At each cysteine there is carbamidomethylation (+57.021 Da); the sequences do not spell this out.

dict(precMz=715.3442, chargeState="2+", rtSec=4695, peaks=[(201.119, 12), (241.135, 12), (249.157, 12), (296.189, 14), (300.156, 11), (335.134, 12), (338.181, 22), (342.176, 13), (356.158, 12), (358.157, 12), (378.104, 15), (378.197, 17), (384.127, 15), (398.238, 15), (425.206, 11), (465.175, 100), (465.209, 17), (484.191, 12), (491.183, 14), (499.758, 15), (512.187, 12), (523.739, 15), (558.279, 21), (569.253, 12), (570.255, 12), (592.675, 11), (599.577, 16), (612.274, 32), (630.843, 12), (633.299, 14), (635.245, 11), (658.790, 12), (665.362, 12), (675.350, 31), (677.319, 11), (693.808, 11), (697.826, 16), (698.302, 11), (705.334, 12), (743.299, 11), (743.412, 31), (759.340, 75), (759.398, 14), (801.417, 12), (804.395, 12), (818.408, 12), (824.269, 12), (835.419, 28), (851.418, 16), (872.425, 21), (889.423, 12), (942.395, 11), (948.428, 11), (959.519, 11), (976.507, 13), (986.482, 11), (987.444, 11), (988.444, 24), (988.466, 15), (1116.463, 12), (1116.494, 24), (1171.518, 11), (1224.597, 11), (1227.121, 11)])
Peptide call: LSLEDLFFGCTK 0.99
Modified residues: only the fixed ones
Monoisotopic mass: 1428.6959 Da
Measured neutral mass: 1428.674 Da
Order not shown by the fragments: L1-S2, G9-K12
Ion assignments:
| m/z | ion |
|---|---|
| 759.340 | y6 |
| 612.274 | y5 |
| 1116.494 | y9 |
| 558.279 | b5 |
| 872.425 | y7 |
| 465.209 | y4 |
| 296.189 | b3-H2O |
| 201.119 | b2 |
| 987.444 | y8 |

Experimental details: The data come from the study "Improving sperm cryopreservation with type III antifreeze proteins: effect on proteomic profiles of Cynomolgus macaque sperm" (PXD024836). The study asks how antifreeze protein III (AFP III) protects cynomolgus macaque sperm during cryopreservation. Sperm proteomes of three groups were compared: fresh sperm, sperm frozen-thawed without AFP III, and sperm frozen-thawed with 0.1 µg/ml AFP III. Experimental condition: organism: Macaca fascicularis; material: sperm. The proteins were cleaved with trypsin. The instrument was timsTOF Pro.